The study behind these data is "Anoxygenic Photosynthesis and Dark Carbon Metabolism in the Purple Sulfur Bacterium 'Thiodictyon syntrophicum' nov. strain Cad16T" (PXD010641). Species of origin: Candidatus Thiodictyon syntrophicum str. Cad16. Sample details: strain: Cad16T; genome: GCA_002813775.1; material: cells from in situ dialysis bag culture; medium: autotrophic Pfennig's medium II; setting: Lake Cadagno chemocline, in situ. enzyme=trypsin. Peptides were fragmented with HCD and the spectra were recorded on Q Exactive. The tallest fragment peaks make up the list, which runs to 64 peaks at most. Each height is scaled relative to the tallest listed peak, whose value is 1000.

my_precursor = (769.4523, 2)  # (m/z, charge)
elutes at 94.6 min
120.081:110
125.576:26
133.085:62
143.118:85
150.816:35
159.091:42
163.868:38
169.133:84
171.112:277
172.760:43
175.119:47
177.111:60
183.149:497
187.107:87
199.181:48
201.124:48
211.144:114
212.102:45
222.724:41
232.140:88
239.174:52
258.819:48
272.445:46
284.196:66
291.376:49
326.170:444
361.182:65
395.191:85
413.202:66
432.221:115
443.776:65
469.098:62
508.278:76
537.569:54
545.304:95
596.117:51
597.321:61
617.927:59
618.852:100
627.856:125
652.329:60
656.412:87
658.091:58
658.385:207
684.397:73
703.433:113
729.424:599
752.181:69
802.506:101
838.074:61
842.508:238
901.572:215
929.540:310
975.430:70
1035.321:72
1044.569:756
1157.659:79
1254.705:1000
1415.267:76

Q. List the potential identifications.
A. GILPIDSIALLAEGR
Estimated confidence: 0.99
Alternatives: none

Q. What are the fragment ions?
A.
mz,ion
143.118,a(2)
171.112,b(2)
175.119,y(1)
183.149,internal LP-28
201.124,internal SI
211.144,internal LP
232.140,y(2)
284.196,b(3)
326.170,internal PID
361.182,y(3)
413.202,internal PIDS
432.221,y(4)
545.304,y(5)
597.321,internal PIDSIA
618.852,y(12)-18(2+)
627.856,y(12)(2+)
658.385,y(6)
684.397,y(13)(2+)
729.424,y(7)
842.508,y(8)
929.540,y(9)
1044.569,y(10)
1157.659,y(11)
1254.705,y(12)

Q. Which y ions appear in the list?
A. y1, y2, y3, y4, y5, y6, y7, y8, y9, y10, y11, y12 and y13.

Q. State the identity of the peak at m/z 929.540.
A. Identity of m/z 929.540: y(9) - the last 9 residues (SIALLAEGR), charge 1+.

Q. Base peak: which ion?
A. mz=1254.705; ion=y(12); description=the last 12 residues (PIDSIALLAEGR), charge 1+